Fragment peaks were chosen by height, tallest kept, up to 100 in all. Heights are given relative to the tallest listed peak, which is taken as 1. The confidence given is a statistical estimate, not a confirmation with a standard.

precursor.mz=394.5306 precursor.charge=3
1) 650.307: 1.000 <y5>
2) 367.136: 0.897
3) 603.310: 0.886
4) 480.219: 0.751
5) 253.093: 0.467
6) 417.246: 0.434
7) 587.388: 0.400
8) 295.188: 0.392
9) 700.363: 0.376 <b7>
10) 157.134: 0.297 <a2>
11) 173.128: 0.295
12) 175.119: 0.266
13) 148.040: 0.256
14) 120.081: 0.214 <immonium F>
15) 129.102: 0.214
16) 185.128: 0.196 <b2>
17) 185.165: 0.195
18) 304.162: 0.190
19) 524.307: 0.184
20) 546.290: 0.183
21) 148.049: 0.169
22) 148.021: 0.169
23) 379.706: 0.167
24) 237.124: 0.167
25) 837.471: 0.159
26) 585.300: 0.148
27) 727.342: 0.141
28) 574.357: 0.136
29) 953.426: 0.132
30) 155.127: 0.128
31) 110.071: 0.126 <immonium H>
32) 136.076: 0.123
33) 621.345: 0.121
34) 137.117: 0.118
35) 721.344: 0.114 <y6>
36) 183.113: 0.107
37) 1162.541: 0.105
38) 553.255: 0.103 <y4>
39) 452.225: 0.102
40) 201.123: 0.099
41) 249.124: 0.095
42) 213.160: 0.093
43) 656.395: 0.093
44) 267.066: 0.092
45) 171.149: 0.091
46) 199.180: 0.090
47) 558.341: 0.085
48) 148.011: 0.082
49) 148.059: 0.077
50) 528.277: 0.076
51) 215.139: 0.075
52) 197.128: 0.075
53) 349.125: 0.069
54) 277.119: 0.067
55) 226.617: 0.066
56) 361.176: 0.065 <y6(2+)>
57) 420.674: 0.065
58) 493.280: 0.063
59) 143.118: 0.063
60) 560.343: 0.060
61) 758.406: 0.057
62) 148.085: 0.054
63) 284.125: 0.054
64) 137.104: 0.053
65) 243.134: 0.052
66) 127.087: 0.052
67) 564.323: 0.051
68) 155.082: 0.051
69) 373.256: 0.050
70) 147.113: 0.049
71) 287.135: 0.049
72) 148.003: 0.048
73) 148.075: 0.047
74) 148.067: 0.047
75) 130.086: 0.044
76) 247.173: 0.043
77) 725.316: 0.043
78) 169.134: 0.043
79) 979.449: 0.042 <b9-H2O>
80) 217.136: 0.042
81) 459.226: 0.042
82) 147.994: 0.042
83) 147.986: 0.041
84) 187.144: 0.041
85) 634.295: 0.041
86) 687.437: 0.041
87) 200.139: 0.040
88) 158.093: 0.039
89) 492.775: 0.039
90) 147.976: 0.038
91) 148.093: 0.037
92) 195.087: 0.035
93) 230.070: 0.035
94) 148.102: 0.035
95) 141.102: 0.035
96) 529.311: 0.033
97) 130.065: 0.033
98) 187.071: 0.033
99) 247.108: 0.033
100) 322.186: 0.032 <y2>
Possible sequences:
#1 ALEFAPAC(cam)HR(+10) [confident]
PTMs: carbamidomethylation on C8 and a heavy SILAC label on R10 | Monoisotopic mass: 1180.5687 Da | Matched intensity: 18% | Backbone bonds with an ion: 6 of 9 | Source protein: DnaJ homolog subfamily C member 7 (DNAJC7, Q99615) | Protein positions: 168-177 | Taxon: Homo sapiens | Observed mass: 1180.570 Da | Order taken from the database: A1-L2, E3-F4, H9-R10

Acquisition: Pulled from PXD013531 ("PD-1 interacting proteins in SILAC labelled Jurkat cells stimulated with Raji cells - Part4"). Sampled organism(s): Homo sapiens. enzyme=trypsin. MS used: Orbitrap Fusion Lumos. Note that fragments of known charge are reported as if singly charged.